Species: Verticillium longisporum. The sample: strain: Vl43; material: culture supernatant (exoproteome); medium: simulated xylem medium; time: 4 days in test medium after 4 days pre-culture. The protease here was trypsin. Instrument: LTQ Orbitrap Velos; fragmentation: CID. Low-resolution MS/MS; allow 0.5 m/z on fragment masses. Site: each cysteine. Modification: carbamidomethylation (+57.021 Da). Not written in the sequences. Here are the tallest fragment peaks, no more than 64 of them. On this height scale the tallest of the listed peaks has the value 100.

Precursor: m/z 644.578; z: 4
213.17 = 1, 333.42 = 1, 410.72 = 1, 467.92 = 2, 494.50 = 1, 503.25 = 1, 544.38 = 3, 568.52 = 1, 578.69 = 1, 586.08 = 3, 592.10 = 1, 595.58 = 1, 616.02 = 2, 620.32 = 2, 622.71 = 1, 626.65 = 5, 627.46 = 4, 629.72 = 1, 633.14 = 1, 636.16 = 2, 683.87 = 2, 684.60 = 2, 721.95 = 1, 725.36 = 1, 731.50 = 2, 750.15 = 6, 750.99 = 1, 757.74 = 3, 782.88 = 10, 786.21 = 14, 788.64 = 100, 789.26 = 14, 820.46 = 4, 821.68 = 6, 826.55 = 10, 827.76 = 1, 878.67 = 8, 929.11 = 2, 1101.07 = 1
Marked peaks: y10^2+ 544.38 | y14^2+ 757.74 | y15^2+ 786.21 | y16^2+ 821.68 | y17^2+ 878.67 | y17^3+ 586.08 | y22^3+ 750.15 | y23^3+ 788.64 | y24^3+ 826.55 | b8 820.46
Match: VLDGQHAVNAGFAAHPTAVNTEEVK (confidence 99%)
PTMs: none
Molecular formula: C112H175N33O37
Calculated monoisotopic mass: 2574.2827 Da
Share of listed intensity explained: 70%
Backbone bonds with an ion: 8 of 24
Observed mass: 2574.283 Da